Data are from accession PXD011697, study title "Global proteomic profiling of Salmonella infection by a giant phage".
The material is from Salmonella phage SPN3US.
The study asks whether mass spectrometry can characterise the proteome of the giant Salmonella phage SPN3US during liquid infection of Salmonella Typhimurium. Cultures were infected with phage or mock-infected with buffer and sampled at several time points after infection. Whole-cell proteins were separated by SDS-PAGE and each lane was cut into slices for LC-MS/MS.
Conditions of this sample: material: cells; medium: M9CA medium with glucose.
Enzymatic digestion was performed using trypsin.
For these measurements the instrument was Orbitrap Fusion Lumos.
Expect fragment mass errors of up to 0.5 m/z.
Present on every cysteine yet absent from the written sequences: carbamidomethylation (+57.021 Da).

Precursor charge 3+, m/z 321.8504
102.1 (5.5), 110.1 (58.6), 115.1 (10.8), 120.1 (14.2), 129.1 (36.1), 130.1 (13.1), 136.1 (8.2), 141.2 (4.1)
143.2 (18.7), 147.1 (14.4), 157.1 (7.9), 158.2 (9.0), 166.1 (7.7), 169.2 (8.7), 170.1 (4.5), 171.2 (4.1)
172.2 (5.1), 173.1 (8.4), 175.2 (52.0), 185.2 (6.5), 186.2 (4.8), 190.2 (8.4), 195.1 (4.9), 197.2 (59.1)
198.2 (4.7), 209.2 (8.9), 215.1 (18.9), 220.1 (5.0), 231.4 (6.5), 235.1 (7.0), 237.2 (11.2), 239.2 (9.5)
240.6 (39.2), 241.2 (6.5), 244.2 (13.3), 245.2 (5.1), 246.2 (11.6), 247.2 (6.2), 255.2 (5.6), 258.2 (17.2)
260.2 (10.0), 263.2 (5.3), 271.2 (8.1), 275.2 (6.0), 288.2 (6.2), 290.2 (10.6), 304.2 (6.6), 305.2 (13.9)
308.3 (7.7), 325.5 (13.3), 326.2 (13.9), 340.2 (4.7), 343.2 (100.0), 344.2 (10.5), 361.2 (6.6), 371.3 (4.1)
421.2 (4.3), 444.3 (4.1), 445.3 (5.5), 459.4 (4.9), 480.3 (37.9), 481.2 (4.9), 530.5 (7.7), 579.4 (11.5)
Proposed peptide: EIAAVHPAR 0.99
Modifications: none
Elemental formula: C42H70N14O12
Precursor error: -0.4 ppm
Intensity explained: 44%
Bonds covered: 6 of 8
Precursor neutral mass: 962.529 Da
Order not fixed by the main ion series: E1-I2
Explained peaks: a1+ = 102.1; immonium H = 110.1; y1-H2O+ = 157.1; y1-NH3+ = 158.2; y1+ = 175.2; a2+ = 215.1; y4++ = 240.6; y2+ = 246.2; y5++ = 290.2; y3+ = 343.2; y7++ = 361.2; y4+ = 480.3; y4+ M+1 = 481.2; y5+ = 579.4